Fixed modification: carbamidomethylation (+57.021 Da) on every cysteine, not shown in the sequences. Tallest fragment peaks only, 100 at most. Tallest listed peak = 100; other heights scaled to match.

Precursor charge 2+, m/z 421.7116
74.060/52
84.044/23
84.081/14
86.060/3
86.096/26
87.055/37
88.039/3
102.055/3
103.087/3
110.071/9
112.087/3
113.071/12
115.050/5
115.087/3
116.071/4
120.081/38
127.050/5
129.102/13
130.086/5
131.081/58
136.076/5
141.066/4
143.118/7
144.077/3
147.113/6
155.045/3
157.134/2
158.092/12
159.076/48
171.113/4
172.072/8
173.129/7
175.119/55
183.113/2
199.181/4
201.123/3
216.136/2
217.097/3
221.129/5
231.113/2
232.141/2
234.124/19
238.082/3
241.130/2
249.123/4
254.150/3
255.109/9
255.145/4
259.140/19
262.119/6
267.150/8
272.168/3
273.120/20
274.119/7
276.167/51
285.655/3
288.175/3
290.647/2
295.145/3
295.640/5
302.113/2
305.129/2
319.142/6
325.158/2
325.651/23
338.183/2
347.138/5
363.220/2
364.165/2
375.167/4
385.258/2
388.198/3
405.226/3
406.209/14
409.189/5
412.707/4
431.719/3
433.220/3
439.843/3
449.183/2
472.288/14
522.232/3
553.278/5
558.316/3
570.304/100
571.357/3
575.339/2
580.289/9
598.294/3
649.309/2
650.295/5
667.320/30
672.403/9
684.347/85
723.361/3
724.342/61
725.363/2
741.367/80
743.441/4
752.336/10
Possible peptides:
- TGNFFTR, confident
PTMs: none
Elemental formula: C38H55N11O11
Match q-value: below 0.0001
From protein: GATA-type transcription activator N-terminal domain-containing protein (KIW84_052150, A0A9D4WP18)
Protein positions: 160-166
Organism: Pisum sativum
Observed mass: 841.409 Da
Residues the ladder does not order: none
Annotation: {"a1": 74.060, "N immonium": 87.055, "R-17 immonium": 112.087, "F immonium": 120.081, "a2": 131.081, "b2-18": 141.066, "int. GN-28": 144.077, "y1-17": 158.092, "b2": 159.076, "int. GN": 172.072, "y1": 175.119, "int. FT-28": 221.129, "int. FT-18": 231.113, "int. NF-28": 234.124, "int. FT": 249.123, "b3-18": 255.109, "y2-17": 259.140, "int. NF": 262.119, "int. FF-28": 267.150, "b3": 273.120, "y2": 276.167, "y4^2+": 285.655, "int. FF": 295.145, "int. GNF": 319.142, "y3-18": 405.226, "y3-17": 406.209, "int. NFF": 409.189, "precursor-18^2+": 412.707, "y4-17": 553.278, "y4": 570.304, "b6-18": 650.295, "y5-17": 667.320, "y5": 684.347, "y6-18": 723.361, "y6-17": 724.342, "y6": 741.367}

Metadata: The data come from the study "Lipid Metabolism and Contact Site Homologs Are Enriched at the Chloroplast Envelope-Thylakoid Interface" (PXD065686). Sample: Lathyrus oleraceus. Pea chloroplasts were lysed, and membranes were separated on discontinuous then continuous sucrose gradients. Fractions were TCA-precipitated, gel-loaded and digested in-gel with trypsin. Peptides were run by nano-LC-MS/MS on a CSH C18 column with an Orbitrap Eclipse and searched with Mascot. Sample details: material: chloroplast membrane fraction; extract: sucrose gradient membrane fraction, in-gel tryptic digest. The peptides come from proteins digested with trypsin. Instrument of acquisition: Orbitrap Eclipse.